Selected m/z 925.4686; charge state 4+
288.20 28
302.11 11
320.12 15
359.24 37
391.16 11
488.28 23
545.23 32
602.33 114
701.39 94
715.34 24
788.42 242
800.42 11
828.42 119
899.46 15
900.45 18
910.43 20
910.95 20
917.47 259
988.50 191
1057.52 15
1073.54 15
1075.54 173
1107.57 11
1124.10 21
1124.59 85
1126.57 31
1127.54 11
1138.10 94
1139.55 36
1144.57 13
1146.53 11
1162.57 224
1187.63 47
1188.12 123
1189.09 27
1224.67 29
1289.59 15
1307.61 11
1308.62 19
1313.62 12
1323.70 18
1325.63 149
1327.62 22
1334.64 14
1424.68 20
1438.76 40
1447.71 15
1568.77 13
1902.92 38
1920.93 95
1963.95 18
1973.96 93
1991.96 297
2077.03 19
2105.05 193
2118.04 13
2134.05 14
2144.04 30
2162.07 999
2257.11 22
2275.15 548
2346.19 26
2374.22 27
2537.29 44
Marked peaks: 288.20 y2; 359.24 y3; 488.28 y4; 602.33 y5; 701.39 y6; 788.42 y7; 917.47 y8; 988.50 y9; 1075.54 y10; 1162.57 y11; 1325.63 y12; 545.23 b5; 715.34 b7; 828.42 b8; 1224.67 b12; 1438.76 b14; 1920.93 b18; 1991.96 b19; 2105.05 b20; 2162.07 b21; 2275.15 b22; 2374.22 b23; 2537.29 b24; 899.46 y8-H2O; 900.45 y8-NH3; 1057.52 y10-H2O; 1144.57 y11-H2O; 1107.57 b11-H2O; 1902.92 b18-H2O; 1973.96 b19-H2O; 2144.04 b21-H2O; 1447.71 b28-NH3++; 800.42 a8
Best candidate: SDRADGLLPTVVVDEHDTALGLVYSSAESVNEALR
Match probability: 99%
Modified residues: none; Elemental formula: C158H256N44O58; Theoretical neutral mass: 3697.8435 Da; Precursor error: +0.5 ppm; Organism: Sordaria macrospora; Order taken from the database: S1-D5, G6-L7, P9-V12, V13-D14, E15-T18, L34-R35

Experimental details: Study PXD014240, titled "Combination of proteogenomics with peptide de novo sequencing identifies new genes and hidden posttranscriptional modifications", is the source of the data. Sample species: Sordaria macrospora. Proteins were subjected to digestion with trypsin.